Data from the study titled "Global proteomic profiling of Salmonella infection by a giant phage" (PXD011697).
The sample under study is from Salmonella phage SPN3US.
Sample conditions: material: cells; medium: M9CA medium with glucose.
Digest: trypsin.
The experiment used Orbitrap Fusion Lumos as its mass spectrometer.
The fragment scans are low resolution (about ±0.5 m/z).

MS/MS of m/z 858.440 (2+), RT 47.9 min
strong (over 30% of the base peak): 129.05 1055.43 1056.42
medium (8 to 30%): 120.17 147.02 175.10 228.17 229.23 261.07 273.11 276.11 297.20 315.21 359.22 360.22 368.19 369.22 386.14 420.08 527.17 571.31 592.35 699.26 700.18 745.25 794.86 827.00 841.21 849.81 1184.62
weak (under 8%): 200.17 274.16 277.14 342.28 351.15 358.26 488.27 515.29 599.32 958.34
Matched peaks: 175.10 -> y1+ +R | 359.22 -> y3+ +AI | 571.31 -> y5+ +PD | 699.26 -> y6+ +Q | 958.34 -> y9+ +SGD | 1055.43 -> y10+ +P | 592.35 -> y11++ +K | 228.17 -> b2+ +LN | 315.21 -> b3+ +S | 386.14 -> b4+ +A | 342.28 -> y3-NH3+ | 297.20 -> b3-H2O+ | 368.19 -> b4-H2O+ | 515.29 -> b5-H2O+ | 200.17 -> a2+ | 358.26 -> a4+ | 120.17 -> immonium F | 360.22 -> y3+ isotope
Proposed peptides: {"LNSAFKPSGDQPDAIR": "secure, 99%"}
Mods: none
Elemental formula: C74H118N22O25
Theoretical neutral mass: 1714.8638 Da
Backbone bonds with an ion: 10 of 15
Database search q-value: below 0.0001